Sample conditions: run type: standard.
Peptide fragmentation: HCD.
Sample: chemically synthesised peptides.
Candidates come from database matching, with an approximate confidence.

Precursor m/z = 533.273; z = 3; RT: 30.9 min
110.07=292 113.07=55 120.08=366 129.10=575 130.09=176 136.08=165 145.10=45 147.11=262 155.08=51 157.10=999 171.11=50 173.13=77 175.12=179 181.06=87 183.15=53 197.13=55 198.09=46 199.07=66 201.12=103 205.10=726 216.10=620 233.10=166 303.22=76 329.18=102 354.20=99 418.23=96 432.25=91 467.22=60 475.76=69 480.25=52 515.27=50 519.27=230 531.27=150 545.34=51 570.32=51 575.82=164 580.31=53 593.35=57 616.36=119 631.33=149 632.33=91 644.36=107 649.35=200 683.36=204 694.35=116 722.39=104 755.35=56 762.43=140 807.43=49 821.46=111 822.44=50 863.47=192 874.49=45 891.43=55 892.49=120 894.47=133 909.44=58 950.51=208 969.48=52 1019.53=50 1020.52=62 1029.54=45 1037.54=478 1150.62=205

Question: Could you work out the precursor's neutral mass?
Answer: Result 1596.797 Da; calc: (m/z − 1.00728) × 3.

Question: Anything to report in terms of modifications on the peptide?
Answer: Yes; carbamidomethylation on C12.

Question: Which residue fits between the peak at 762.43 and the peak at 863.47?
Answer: The gap is 101.04, which matches threonine (T), residue mass 101.05.

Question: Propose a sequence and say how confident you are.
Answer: TMSQLSSTLSRC[Carbamidomethyl]VK (confident)

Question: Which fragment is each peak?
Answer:
147.11  y1
649.35  y5
762.43  y6
863.47  y7
950.51  y8
475.76  y8 2+
1037.54  y9
519.27  y9 2+
1150.62  y10
575.82  y10 2+
683.36  y12 2+
233.10  b2
129.10  y1-H2O
130.09  y1-NH3
631.33  y5-H2O
1019.53  y9-H2O
1020.52  y9-NH3
205.10  a2
329.18  internal-SQL
Probable second peptide in the scan: KVQDVHAVEISAFR, 3+, precursor 533.63. Ions: y1 175.12, y4 480.25, y7 821.46, y8 892.49, y9 1029.54